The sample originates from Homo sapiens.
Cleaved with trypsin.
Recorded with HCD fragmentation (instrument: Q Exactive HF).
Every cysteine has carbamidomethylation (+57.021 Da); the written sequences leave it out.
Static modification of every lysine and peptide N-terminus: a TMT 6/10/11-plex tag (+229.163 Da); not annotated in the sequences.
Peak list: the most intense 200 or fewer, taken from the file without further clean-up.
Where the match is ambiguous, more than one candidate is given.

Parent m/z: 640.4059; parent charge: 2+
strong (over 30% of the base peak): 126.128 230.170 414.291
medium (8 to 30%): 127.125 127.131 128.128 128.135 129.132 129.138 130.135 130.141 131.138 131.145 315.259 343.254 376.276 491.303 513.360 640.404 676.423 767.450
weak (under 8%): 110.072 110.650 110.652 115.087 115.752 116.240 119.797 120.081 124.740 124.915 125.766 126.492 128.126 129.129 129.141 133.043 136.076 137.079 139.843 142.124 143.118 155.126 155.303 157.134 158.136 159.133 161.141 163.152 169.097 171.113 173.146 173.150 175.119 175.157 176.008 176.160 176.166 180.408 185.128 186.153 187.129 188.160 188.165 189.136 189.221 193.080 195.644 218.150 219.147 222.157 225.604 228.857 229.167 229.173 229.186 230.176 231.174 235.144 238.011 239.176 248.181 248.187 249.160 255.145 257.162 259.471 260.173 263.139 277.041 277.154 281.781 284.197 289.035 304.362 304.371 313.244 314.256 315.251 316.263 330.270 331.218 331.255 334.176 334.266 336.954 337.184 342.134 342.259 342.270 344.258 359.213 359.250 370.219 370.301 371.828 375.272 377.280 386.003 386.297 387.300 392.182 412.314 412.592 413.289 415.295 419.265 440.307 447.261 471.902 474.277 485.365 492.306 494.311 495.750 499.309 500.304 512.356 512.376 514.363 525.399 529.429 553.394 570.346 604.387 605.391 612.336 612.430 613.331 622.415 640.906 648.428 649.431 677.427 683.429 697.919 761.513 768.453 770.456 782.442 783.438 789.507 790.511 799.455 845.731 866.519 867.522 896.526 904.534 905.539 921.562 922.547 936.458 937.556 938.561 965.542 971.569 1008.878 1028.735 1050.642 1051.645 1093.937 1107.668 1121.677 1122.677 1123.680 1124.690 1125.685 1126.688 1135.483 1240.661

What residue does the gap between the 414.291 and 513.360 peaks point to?
The spacing comes out at 99.069. That corresponds to valine (V), residue mass 99.068.

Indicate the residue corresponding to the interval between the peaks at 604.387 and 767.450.
The gap comes to 163.063. The residue that fits is tyrosine (Y), residue mass 163.063.

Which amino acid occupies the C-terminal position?
Lysine, i.e. K.

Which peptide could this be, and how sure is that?
LAVYIDK (99%)

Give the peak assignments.
376.276 is y1; 491.303 is y2; 604.387 is y3; 767.450 is y4; 866.519 is y5; 937.556 is y6; 343.254 is b1; 414.291 is b2; 513.360 is b3; 676.423 is b4; 789.507 is b5; 904.534 is b6; 359.250 is y1-NH3; 474.277 is y2-NH3; 315.259 is a1; 386.297 is a2; 485.365 is a3; 648.428 is a4; 761.513 is a5; 640.404 is p 2+; 143.118 is int AV-CO; 171.113 is int AV; 235.144 is int VY-CO; 249.160 is int YI-CO; 263.139 is int VY; 277.154 is int YI; 334.176 is int AVY; 392.182 is int YID; 447.261 is int AVYI; 136.076 is immonium Y; 230.170 is whole tag; 126.128 is tag reporter; 127.125 is tag reporter; 127.131 is tag reporter; 128.126 is tag reporter; 128.128 is tag reporter; 128.135 is tag reporter; 129.129 is tag reporter; 129.132 is tag reporter; 129.138 is tag reporter; 129.141 is tag reporter; 130.135 is tag reporter; 130.141 is tag reporter; 131.138 is tag reporter; 131.145 is tag reporter; 137.079 is immonium Y isotope; 231.174 is whole tag isotope; 316.263 is a1 isotope; 344.258 is b1 isotope; 377.280 is y1 isotope; 387.300 is a2 isotope; 415.295 is b2 isotope; 492.306 is y2 isotope; 514.363 is b3 isotope; 605.391 is y3 isotope; 640.906 is p 2+ isotope; 649.431 is a4 isotope; 677.427 is b4 isotope; 768.453 is y4 isotope; 790.511 is b5 isotope; 867.522 is y5 isotope; 905.539 is b6 isotope; 938.561 is y6 isotope
Apparently also in the isolation window: TPAAIPATPVAVSQPIR (3+), giving 175.119 is y1; 499.309 is b3; 570.346 is b4; 683.429 is b5; 770.456 is y7